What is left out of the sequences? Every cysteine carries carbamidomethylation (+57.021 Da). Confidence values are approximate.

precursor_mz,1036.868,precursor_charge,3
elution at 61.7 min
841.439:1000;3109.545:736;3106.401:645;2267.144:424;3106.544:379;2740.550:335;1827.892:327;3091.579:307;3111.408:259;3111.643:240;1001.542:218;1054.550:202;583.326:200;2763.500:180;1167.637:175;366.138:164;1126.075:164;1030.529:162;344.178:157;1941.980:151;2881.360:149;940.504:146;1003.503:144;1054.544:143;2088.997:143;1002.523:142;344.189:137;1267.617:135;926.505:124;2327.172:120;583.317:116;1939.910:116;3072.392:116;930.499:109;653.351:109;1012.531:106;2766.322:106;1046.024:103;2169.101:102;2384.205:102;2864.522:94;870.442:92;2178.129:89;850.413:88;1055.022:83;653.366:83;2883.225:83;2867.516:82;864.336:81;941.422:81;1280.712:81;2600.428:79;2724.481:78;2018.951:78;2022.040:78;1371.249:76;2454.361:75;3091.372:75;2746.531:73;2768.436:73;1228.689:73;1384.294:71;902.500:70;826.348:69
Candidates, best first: {"AIINSNLGFAPSNN[+0.9840]GEN[+0.9840]IILNVPPLTEER": "40%", "AIINSNLGFAPSN[+0.9840]N[+0.9840]GENIILNVPPLTEER": "35%", "AIINSNLGFAPSN[+0.9840]NGEN[+0.9840]IILNVPPLTEER": "5%", "none of these": "20%"}
Observed mass: 3107.582 Da
Identified fragments (first sequence):
m/z 841.439: y7+
m/z 1001.542: b10+
m/z 1054.550: y9+
m/z 1167.637: y10+
m/z 1941.980: b19+
m/z 940.504: y8+
m/z 1054.544: y19++
m/z 930.499: b9+
m/z 1046.024: y19-NH3++
m/z 2169.101: b21+
m/z 1280.712: y11+

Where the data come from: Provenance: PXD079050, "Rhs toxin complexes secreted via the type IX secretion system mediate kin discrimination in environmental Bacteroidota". Derived from Chryseobacterium nematophagum. Conditions of this sample: material: culture supernatant (secreted proteins); time: overnight culture; extract: TCA precipitation. Digestion of the proteins employed trypsin. Analysis was carried out on timsTOF HT.